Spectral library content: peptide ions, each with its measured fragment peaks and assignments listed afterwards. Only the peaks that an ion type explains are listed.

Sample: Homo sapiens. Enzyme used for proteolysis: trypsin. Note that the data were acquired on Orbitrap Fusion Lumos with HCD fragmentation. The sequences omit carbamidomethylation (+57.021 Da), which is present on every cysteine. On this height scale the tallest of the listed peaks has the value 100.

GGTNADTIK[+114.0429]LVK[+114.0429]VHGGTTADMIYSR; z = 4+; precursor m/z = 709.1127
198.086, 10 "b3-H2O"
216.098, 11 "b3"
262.152, 16 "y2"
401.176, 12 "b5"
425.215, 100 "y3"
538.300, 68 "y4"
654.803, 10 "y12^2"
669.340, 42 "y5"
702.042, 15 "y17^3"
702.373, 25 "y17^3 13C"
704.340, 12 "y13^2"
704.844, 16 "y13^2 13C"
712.318, 10 "b8-H2O"
730.343, 11 "b8"
784.366, 43 "y6"
825.412, 39 "y14^2"
874.943, 28 "y15^2"
875.442, 42 "y15^2 13C"
931.484, 32 "y16^2"
972.468, 15 "b9"
1052.549, 13 "y17^2"
1053.045, 32 "y17^2 13C"
1083.038, 20 "b20^2"
1171.541, 27 "y11"
1308.611, 14 "y12"
Reliability: 90%